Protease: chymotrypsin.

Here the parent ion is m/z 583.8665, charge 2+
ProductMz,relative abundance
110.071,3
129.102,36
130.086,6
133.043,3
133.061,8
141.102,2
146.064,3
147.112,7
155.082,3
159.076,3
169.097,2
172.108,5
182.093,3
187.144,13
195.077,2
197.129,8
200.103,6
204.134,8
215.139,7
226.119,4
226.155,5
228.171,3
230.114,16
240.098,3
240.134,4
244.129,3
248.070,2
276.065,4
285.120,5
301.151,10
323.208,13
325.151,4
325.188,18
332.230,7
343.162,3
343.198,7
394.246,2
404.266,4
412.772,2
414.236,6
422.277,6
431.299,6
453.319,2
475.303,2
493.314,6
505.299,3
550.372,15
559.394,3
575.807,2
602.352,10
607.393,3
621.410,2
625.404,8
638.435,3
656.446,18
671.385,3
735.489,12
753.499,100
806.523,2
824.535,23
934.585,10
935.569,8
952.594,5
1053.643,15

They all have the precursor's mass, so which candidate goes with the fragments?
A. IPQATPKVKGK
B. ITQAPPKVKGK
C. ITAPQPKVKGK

Candidate B.

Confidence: confident
Fragment assignments:
y1-H2O: 129.10
y1-NH3: 130.09
internal-AP-CO: 141.10
y1: 147.11
internal-AP: 169.10
internal-QA-CO: 172.11
a2: 187.14
b2-H2O: 197.13
internal-QA: 200.10
y2: 204.13
b2: 215.14
internal-PK: 226.16
internal-KV: 228.17
internal-TQ: 230.11
internal-TQA: 301.15
internal-PPK: 323.21
b3-H2O: 325.19
y3: 332.23
b3: 343.20
internal-APPK: 394.25
y8 2+: 412.77
b4: 414.24
internal-PPKV: 422.28
y4: 431.30
internal-PKVK: 453.32
internal-PPKVK: 550.37
y5: 559.39
internal-PPKVKG: 607.39
y6: 656.45
y7: 753.50
y8: 824.54
y9-NH3: 935.57
y9: 952.59
y10: 1053.64